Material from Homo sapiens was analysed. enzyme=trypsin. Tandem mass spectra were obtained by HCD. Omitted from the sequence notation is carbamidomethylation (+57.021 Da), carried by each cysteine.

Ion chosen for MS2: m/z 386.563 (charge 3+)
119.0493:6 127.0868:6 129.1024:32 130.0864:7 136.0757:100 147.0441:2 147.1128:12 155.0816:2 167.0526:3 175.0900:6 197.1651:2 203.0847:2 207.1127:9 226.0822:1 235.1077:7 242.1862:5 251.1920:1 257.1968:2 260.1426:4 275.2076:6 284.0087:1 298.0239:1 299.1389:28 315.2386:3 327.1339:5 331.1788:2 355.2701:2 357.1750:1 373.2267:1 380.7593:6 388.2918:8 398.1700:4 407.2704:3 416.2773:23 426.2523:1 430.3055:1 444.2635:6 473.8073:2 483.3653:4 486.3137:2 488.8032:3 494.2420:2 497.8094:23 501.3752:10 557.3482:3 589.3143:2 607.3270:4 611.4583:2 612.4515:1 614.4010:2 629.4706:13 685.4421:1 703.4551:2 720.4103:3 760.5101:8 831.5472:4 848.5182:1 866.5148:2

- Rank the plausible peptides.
  YYAMKILKK
Confidence: 0.99
Competing matches: none

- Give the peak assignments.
  129.1024 is y1-H2O+, 130.0864 is y1-NH3+, 136.0757 is Y immonium, 147.1128 is y1+, 175.0900 is int. AM-CO, 203.0847 is int. AM, 207.1127 is int. YA-CO, 235.1077 is int. YA, 242.1862 is int. KI, 251.1920 is y4++, 257.1968 is y2-H2O+, 260.1426 is int. MK, 275.2076 is y2+, 299.1389 is a2+, 315.2386 is y5++, 327.1339 is b2+, 331.1788 is int. AMK, 355.2701 is int. KIL, 373.2267 is int. MKI, 380.7593 is y6++, 388.2918 is y3+, 398.1700 is b3+, 416.2773 is y7++, 444.2635 is int. AMKI, 483.3653 is y4-H2O+, 486.3137 is int. MKIL, 494.2420 is int. YAMK, 497.8094 is y8++, 501.3752 is y4+, 629.4706 is y5+, 760.5101 is y6+, 831.5472 is y7+

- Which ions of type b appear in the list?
  b2 and b3.